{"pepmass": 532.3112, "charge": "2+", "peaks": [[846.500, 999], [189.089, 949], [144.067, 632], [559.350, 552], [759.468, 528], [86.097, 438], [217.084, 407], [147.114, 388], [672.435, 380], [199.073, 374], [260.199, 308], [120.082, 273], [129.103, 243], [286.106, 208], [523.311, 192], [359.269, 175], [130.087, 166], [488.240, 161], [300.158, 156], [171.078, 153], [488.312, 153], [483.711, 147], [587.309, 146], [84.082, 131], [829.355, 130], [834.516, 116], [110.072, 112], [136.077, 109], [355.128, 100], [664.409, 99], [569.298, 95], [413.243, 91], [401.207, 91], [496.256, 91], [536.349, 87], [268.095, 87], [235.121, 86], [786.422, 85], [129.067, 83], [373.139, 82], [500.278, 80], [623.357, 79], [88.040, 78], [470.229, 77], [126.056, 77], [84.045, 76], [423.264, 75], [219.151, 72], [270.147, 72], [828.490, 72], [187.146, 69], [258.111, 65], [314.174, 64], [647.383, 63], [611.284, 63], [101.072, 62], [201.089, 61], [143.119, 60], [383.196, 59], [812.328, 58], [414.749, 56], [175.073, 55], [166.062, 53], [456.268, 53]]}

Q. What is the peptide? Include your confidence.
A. (ac)-TFTIAN(deam)IIK 90%

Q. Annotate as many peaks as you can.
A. K-NH3 immonium at 84.082; L/I immonium at 86.097; F immonium at 120.082; y1-H2O at 129.103; y1-NH3 at 130.087; b1 at 144.067; y1 at 147.114; y2 at 260.199; IAN(deam) internal at 300.158; TIAN(deam) internal at 401.207; IAN(deam)I internal at 413.243; y4 at 488.312; y5 at 559.350; y6 at 672.435